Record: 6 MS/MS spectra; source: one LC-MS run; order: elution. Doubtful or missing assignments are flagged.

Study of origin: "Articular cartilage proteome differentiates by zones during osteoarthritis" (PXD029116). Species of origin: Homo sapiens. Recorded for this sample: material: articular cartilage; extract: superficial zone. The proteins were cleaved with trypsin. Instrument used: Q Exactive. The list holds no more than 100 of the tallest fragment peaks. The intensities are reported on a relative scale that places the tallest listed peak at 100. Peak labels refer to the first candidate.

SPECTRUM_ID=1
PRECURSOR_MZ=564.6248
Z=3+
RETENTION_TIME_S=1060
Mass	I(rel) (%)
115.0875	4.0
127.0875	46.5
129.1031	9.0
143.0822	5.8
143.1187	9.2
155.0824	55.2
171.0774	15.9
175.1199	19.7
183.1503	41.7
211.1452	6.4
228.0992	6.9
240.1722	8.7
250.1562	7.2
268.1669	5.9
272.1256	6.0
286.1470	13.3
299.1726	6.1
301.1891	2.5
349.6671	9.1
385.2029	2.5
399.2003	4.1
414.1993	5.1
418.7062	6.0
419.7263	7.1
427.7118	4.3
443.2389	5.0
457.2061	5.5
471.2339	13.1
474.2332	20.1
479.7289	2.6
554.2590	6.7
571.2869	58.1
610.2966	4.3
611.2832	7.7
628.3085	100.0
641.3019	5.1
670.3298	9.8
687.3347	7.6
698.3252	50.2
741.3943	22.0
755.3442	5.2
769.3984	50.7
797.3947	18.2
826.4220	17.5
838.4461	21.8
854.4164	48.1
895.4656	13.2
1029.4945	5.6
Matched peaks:
| m/z | ion |
|---|---|
| 175.12 | y1 +R |
| 474.23 | y4 +P[Oxidation]GE |
| 571.29 | y5 +P |
| 286.15 | y5++ |
| 628.31 | y6 +G |
| 741.39 | y7 +I |
| 838.45 | y8 +P |
| 419.73 | y8++ |
| 895.47 | y9 +G |
| 471.23 | b5 |
| 641.30 | b7 +P[Oxidation]G |
| 698.33 | b8 +G |
| 349.67 | b8++ |
| 797.39 | b9 +V |
| 399.20 | b9++ |
| 854.42 | b10 +G |
| 427.71 | b10++ |
| 457.21 | y4-NH3 |
| 554.26 | y5-NH3 |
| 610.30 | y6-H2O |
| 611.28 | y6-NH3 |
| 418.71 | b10-H2O++ |
| 443.24 | a5 |
| 670.33 | a8 |
| 769.40 | a9 |
| 826.42 | a10 |
| 127.09 | int(GP-CO) |
| 143.08 | int(P[Oxidation]G-CO) |
| 155.08 | int(GP) |
| 171.08 | int(P[Oxidation]G) |
| 183.15 | int(PI-CO) |
| 211.15 | int(PI) |
| 228.10 | int(P[Oxidation]GG) |
| 268.17 | int(GPI) |
Leading candidate: GARGEP[Oxidation]GGVGPIGPP[Oxidation]GER
Conf.: 75%
Next best: nothing close
Measured neutral mass: 1690.853 Da

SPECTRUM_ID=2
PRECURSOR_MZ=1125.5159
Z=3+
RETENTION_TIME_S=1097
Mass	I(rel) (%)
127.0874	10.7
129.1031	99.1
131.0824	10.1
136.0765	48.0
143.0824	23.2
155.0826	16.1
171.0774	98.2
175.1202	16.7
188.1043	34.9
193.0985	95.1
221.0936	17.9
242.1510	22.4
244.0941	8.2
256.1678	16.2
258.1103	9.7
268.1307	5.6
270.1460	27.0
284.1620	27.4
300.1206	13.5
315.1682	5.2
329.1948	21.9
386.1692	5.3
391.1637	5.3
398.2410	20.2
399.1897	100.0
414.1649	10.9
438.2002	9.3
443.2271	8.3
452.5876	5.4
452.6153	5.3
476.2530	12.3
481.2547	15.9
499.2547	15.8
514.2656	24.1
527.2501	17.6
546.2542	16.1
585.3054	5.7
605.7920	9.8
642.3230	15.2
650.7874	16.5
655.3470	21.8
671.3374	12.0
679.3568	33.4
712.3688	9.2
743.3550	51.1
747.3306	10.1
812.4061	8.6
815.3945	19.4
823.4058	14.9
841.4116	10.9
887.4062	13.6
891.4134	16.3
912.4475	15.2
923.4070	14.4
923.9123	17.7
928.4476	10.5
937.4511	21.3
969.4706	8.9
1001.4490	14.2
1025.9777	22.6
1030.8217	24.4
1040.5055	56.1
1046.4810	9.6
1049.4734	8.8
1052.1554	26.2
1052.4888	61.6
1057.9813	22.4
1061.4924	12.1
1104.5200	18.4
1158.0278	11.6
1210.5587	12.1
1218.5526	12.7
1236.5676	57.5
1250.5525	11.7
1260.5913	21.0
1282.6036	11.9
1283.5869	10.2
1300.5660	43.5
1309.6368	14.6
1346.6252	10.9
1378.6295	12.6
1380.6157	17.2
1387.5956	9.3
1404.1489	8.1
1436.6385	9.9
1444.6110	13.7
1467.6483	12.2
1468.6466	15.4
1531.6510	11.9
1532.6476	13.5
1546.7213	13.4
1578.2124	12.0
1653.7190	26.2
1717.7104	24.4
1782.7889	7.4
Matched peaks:
| m/z | ion |
|---|---|
| 175.12 | y1 +R |
| 329.19 | y3 +GP |
| 743.36 | y7 |
| 887.41 | y9 +GS |
| 1001.45 | y10 +N |
| 1300.57 | y13 +P[Oxidation]GE |
| 650.79 | y13++ |
| 1387.60 | y14 +S |
| 1444.61 | y15 +G |
| 1531.65 | y16 +S |
| 1717.71 | y18 +GE |
| 923.41 | y19++ +K |
| 1057.98 | y22++ +P[Oxidation]GV |
| 1250.55 | y27++ |
| 1378.63 | y30++ +GAK |
| 1052.16 | y34+++ |
| 221.09 | b2 +GY |
| 391.16 | b4 +P[Oxidation]G |
| 747.33 | b8 |
| 1061.49 | b11 +KGE |
| 1260.59 | b14 +AGA |
| 679.36 | y7-CH4SO |
| 823.41 | y9-CH4SO |
| 937.45 | y10-CH4SO |
| 1236.57 | y13-CH4SO |
| 1380.62 | y15-CH4SO |
| 1467.65 | y16-CH4SO |
| 1653.72 | y18-CH4SO |
| 891.41 | y19-CH4SO++ |
| 1025.98 | y22-CH4SO++ |
| 1049.47 | y22-NH3++ |
| 1218.55 | y27-CH4SO++ |
| 193.10 | a2 |
| 244.09 | int(DGA) |
| 258.11 | int(GEA) |
| 268.13 | int(P[Oxidation]GP) |
| 270.15 | int(P[Oxidation]GV) |
| 284.16 | int(P[Oxidation]GL) |
| 300.12 | int(P[Oxidation]GE) |
| 315.17 | int(KGE) |
| 398.24 | int(P[Oxidation]GVK) |
| 399.19 | int(P[Oxidation]GLD) |
| 414.16 | int(P[Oxidation]GEN) |
| 527.25 | int(P[Oxidation]GLDGA) |
| 136.08 | Y immonium |
| 923.91 | y19++ M+1 |
| 1052.49 | y34+++ M+1 |
| 1468.65 | y16-CH4SO M+1 |
| 1532.65 | y16 M+1 |
Leading candidate: GYP[Oxidation]GLDGAKGEAGAP[Oxidation]GVKGESGSP[Oxidation]GENGSP[Oxidation]GPM[Oxidation]GPR
Conf.: 35%
Next best: GYP[Oxidation]GLDGAKGEAGAP[Oxidation]GVKGESGSP[Oxidation]GENGSP[Oxidation]GP[Oxidation]MGPR (confidence 30%)
Measured neutral mass: 3373.526 Da

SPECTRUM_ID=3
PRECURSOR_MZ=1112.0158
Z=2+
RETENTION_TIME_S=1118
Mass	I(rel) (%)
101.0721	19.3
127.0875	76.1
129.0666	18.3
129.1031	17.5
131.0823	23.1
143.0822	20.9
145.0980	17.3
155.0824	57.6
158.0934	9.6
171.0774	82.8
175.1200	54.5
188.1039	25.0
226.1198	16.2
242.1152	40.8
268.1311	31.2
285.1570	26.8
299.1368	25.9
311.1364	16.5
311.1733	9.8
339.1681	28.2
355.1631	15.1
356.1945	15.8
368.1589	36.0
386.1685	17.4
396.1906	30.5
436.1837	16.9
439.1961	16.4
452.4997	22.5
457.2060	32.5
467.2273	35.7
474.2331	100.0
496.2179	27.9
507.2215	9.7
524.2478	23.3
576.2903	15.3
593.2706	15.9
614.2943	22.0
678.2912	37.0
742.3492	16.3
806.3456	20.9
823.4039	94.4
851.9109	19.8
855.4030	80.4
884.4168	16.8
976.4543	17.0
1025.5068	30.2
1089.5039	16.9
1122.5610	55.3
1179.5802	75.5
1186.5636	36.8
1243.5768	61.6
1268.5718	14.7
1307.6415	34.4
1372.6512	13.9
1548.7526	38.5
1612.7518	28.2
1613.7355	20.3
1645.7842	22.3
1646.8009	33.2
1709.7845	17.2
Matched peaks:
| m/z | ion |
|---|---|
| 175.12 | y1 +R |
| 474.23 | y4 +P[Oxidation]GE |
| 678.29 | y6 +GM[Oxidation] |
| 806.35 | y7 +Q |
| 976.45 | y9 +GL |
| 1089.50 | y10 +P[Oxidation] |
| 1186.56 | y11 +P |
| 1243.58 | y12 +G |
| 1612.75 | y16 |
| 1709.78 | y17 +P |
| 855.40 | y17++ |
| 129.07 | b2 +GA |
| 386.17 | b5 +SGP[Oxidation] |
| 457.21 | b6 +A |
| 158.09 | y1-NH3 |
| 614.29 | y6-CH4SO |
| 742.35 | y7-CH4SO |
| 1025.51 | y10-CH4SO |
| 1122.56 | y11-CH4SO |
| 1179.58 | y12-CH4SO |
| 1307.64 | y13-CH4SO |
| 1548.75 | y16-CH4SO |
| 823.40 | y17-CH4SO++ |
| 368.16 | b5-H2O |
| 439.20 | b6-H2O |
| 496.22 | b7-H2O |
| 593.27 | b8-H2O |
| 101.07 | a2 |
| 188.10 | a3 |
| 226.12 | int(AGP) |
| 242.12 | int(GP[Oxidation]A) |
| 268.13 | int(GPP[Oxidation]) |
| 299.14 | int(GP[Oxidation]AG) |
| 339.17 | int(P[Oxidation]AGP) |
| 356.19 | int(GLQG) |
| 396.19 | int(QGPP[Oxidation]) |
| 467.23 | int(PP[Oxidation]GAQ) |
| 524.25 | int(PP[Oxidation]GAQG) |
Leading candidate: GASGP[Oxidation]AGPP[Oxidation]GAQGPP[Oxidation]GLQGM[Oxidation]P[Oxidation]GER
Conf.: 70%
Next best: nothing close
Measured neutral mass: 2222.017 Da

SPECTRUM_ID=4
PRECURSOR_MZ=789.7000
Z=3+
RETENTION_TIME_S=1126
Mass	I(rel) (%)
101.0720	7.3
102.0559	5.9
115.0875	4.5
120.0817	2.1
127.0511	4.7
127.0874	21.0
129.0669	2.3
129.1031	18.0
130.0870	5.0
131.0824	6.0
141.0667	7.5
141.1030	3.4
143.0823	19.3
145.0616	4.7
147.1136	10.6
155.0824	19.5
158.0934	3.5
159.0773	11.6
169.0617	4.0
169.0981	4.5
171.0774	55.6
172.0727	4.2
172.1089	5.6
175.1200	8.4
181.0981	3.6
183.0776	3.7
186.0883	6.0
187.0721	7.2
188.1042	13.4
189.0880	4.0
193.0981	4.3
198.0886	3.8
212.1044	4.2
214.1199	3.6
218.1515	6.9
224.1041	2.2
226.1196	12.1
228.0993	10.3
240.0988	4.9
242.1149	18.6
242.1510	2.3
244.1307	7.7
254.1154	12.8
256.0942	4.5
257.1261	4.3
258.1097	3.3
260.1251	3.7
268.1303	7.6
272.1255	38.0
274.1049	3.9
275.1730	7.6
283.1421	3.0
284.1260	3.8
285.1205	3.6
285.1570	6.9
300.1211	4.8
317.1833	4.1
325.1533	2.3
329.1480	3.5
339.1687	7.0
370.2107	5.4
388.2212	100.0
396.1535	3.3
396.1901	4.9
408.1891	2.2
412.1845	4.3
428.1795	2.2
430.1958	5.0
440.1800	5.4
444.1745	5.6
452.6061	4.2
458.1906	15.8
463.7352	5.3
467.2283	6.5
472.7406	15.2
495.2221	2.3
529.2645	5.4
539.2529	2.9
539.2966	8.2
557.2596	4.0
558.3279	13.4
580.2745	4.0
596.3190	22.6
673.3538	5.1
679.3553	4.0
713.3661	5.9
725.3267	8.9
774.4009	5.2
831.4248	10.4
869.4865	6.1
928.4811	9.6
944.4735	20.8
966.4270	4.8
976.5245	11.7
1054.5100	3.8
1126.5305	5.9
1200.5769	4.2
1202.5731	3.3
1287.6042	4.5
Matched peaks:
| m/z | ion |
|---|---|
| 147.11 | y1 +K |
| 218.15 | y2 +A |
| 275.17 | y3 +G |
| 388.22 | y4 +P[Oxidation] |
| 558.33 | y6 +GI |
| 673.35 | y7 +D |
| 774.40 | y8 +T |
| 831.42 | y9 +G |
| 944.47 | y10 +P[Oxidation] |
| 472.74 | y10++ |
| 1202.57 | y13 +SGN |
| 187.07 | b2 +GE |
| 300.12 | b3 +P[Oxidation] |
| 458.19 | b5 +GT |
| 966.43 | b11 |
| 129.10 | y1-H2O |
| 130.09 | y1-NH3 |
| 370.21 | y4-H2O |
| 463.74 | y10-H2O++ |
| 169.06 | b2-H2O |
| 440.18 | b5-H2O |
| 159.08 | a2 |
| 272.13 | a3 |
| 430.20 | a5 |
| 224.10 | int(GSP-H2O) |
| 226.12 | int(GPA) |
| 240.10 | int(P[Oxidation]GS-H2O) |
| 242.11 | int(GSP) |
| 256.09 | int(GTD-H2O) |
| 258.11 | int(P[Oxidation]GS) |
| 274.10 | int(GTD) |
| 283.14 | int(GPAG) |
| 285.12 | int(GNP[Oxidation]) |
| 329.15 | int(GTP[Oxidation]G) |
| 339.17 | int(SPGP) |
| 412.18 | int(P[Oxidation]GSPG) |
| 444.17 | int(P[Oxidation]GTDG) |
| 557.26 | int(P[Oxidation]GTDGI) |
| 102.06 | E immonium |
Leading candidate: GEP[Oxidation]GTP[Oxidation]GSPGPAGASGNP[Oxidation]GTDGIP[Oxidation]GAK
Conf.: 35%
Next best: GEP[Oxidation]GTPGSP[Oxidation]GPAGASGNP[Oxidation]GTDGIP[Oxidation]GAK (confidence 35%)
Measured neutral mass: 2366.078 Da

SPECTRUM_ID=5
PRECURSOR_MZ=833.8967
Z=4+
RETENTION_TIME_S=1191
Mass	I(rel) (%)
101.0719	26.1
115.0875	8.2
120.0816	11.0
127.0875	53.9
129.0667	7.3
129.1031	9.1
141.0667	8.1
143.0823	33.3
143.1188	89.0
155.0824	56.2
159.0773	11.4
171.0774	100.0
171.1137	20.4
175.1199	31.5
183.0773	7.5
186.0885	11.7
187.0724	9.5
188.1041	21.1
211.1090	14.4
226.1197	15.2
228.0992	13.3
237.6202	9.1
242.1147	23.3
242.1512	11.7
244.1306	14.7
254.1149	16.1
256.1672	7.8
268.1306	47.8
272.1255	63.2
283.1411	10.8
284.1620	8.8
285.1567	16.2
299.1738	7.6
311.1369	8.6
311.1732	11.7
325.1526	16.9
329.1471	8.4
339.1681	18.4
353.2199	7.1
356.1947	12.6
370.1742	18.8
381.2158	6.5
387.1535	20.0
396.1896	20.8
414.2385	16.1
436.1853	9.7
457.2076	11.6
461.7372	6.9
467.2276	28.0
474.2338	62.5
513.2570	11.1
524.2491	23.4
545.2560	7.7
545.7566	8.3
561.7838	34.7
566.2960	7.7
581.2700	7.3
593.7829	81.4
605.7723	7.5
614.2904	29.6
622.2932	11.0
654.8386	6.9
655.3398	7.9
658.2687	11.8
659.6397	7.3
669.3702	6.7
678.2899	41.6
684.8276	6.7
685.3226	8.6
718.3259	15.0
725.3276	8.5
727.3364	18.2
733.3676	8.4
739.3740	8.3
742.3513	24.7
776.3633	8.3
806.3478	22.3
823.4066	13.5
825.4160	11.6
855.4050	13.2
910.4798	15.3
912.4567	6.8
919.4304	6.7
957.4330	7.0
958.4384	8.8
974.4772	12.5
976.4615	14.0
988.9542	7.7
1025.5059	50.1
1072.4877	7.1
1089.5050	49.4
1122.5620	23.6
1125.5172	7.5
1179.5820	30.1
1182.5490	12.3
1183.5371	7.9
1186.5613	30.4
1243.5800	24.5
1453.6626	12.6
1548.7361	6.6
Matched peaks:
| m/z | ion |
|---|---|
| 175.12 | y1 +R |
| 474.23 | y4 +P[Oxidation]GE |
| 237.62 | y4++ |
| 311.14 | y5++ +M[Oxidation] |
| 678.29 | y6 +G |
| 806.35 | y7 +Q |
| 919.43 | y8 +L |
| 976.46 | y9 +G |
| 1089.51 | y10 +P[Oxidation] |
| 545.26 | y10++ |
| 1186.56 | y11 +P |
| 593.78 | y11++ |
| 1243.58 | y12 +G |
| 622.29 | y12++ |
| 855.41 | y17++ |
| 171.11 | b2 +GL |
| 284.16 | b3 +P[Oxidation] |
| 457.21 | y4-NH3 |
| 614.29 | y6-CH4SO |
| 742.35 | y7-CH4SO |
| 912.46 | y9-CH4SO |
| 958.44 | y9-H2O |
| 1025.51 | y10-CH4SO |
| 1072.49 | y10-NH3 |
| 513.26 | y10-CH4SO++ |
| 1122.56 | y11-CH4SO |
| 561.78 | y11-CH4SO++ |
| 1179.58 | y12-CH4SO |
| 823.41 | y17-CH4SO++ |
| 1548.74 | b18-H2O |
| 143.12 | a2 |
| 256.17 | a3 |
| 226.12 | int(AGP) |
| 242.11 | int(GP[Oxidation]A) |
| 254.11 | int(P[Oxidation]GT-H2O) |
| 268.13 | int(GPP[Oxidation]) |
| 272.13 | int(P[Oxidation]GT) |
| 283.14 | int(QGP) |
| 299.17 | int(GLQ) |
| 325.15 | int(GPP[Oxidation]G) |
| 329.15 | int(GTP[Oxidation]G) |
| 339.17 | int(P[Oxidation]AGP) |
| 356.19 | int(GLQG) |
| 370.17 | int(P[Oxidation]GAQ) |
| 381.22 | int(PP[Oxidation]GL) |
| 387.15 | int(P[Oxidation]GTD) |
| 396.19 | int(QGPP[Oxidation]) |
| 467.23 | int(PP[Oxidation]GAQ) |
| 524.25 | int(PP[Oxidation]GAQG) |
| 566.30 | int(PP[Oxidation]GLQG) |
| 101.07 | Q immonium |
| 545.76 | y10++ M+1 |
Leading candidate: GLP[Oxidation]GTP[Oxidation]GTDGPKGASGP[Oxidation]AGPP[Oxidation]GAQGPP[Oxidation]GLQGM[Oxidation]P[Oxidation]GER
Conf.: 15%
Next best: GLP[Oxidation]GTP[Oxidation]GTDGP[Oxidation]KGASGPAGPP[Oxidation]GAQGPP[Oxidation]GLQGM[Oxidation]P[Oxidation]GER (confidence 15%)
Measured neutral mass: 3331.558 Da

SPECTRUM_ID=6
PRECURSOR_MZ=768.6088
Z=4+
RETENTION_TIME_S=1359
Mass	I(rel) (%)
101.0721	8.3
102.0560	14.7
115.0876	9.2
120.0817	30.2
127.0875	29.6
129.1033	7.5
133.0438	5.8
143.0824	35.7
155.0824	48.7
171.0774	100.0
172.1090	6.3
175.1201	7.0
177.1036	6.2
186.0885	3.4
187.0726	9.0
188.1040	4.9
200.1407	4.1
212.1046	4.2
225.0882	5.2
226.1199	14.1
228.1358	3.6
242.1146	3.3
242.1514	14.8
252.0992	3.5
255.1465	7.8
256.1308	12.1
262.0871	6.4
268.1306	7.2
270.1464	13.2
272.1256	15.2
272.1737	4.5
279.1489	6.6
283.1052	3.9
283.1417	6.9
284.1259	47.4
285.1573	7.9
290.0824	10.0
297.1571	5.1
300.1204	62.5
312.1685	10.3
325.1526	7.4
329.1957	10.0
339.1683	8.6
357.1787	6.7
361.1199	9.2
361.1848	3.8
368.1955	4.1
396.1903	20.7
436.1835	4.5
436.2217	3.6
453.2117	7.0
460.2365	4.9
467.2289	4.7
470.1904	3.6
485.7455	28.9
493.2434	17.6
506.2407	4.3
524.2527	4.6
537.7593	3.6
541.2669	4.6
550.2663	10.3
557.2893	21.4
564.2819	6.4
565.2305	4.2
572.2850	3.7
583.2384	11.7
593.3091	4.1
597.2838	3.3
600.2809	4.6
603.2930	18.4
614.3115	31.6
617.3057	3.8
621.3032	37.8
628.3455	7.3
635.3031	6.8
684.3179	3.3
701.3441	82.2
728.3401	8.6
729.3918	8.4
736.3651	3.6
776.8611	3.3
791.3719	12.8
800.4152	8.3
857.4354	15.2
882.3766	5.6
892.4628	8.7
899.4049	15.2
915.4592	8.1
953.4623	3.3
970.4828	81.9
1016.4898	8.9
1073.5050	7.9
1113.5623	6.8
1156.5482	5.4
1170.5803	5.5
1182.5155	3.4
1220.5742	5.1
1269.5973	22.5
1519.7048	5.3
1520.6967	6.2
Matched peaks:
| m/z | ion |
|---|---|
| 175.12 | y1 +R |
| 272.17 | y2 +P |
| 329.20 | y3 +G |
| 460.24 | y4 +M |
| 557.29 | y5 +P |
| 279.15 | y5++ |
| 614.31 | y6 +G |
| 701.34 | y7 +S |
| 800.42 | y8 +V |
| 857.44 | y9 +G |
| 970.48 | y10 +P[Oxidation] |
| 485.75 | y10++ |
| 1156.55 | y12 +GE |
| 1269.60 | y13 +P[Oxidation] |
| 635.30 | y13++ |
| 728.34 | y15++ +GE |
| 776.86 | y16++ +P |
| 155.08 | b2 +GP |
| 268.13 | b3 +P[Oxidation] |
| 325.15 | b4 +G |
| 493.24 | b6 +PA |
| 550.27 | b7 +G |
| 621.30 | b8 +A |
| 791.37 | b10 +P[Oxidation]G |
| 1016.49 | b12 +PQ |
| 1073.51 | b13 +G |
| 1220.57 | b14 +F |
| 1519.70 | b17 +QGN |
| 255.15 | y2-NH3 |
| 312.17 | y3-NH3 |
| 597.28 | y6-NH3 |
| 684.32 | y7-NH3 |
| 953.46 | y10-NH3 |
| 541.27 | y11-H2O++ |
| 603.29 | b8-H2O |
| 127.09 | a2 |
| 297.16 | a4 |
| 593.31 | a8 |
| 143.08 | int(P[Oxidation]G-CO) |
| 171.08 | int(P[Oxidation]G) |
| 186.09 | int(QG) |
| 187.07 | int(GE) |
| 212.10 | int(NP) |
| 226.12 | int(PQ) |
| 242.11 | int(GAP[Oxidation]) |
| 270.15 | int(P[Oxidation]GV) |
| 283.14 | int(GPQ) |
| 284.13 | int(PGE) |
| 300.12 | int(GEP[Oxidation]) |
| 339.17 | int(P[Oxidation]GPA) |
| 357.18 | int(P[Oxidation]GVS) |
| 396.19 | int(P[Oxidation]GPQ) |
| 436.22 | int(PP[Oxidation]GPA) |
| 453.21 | int(P[Oxidation]GPQG) |
| 467.23 | int(P[Oxidation]GPAGA) |
| 470.19 | int(P[Oxidation]GEP[Oxidation]G) |
| 583.24 | int(PGEP[Oxidation]GE) |
| 600.28 | int(P[Oxidation]GPQGF) |
| 101.07 | Q immonium |
| 102.06 | E immonium |
| 120.08 | F immonium |
| 1520.70 | b17 M+1 |
Leading candidate: GPP[Oxidation]GPAGAP[Oxidation]GPQGFQGNPGEP[Oxidation]GEP[Oxidation]GVSGPMGPR
Conf.: 70%
Next best: nothing close
Measured neutral mass: 3070.406 Da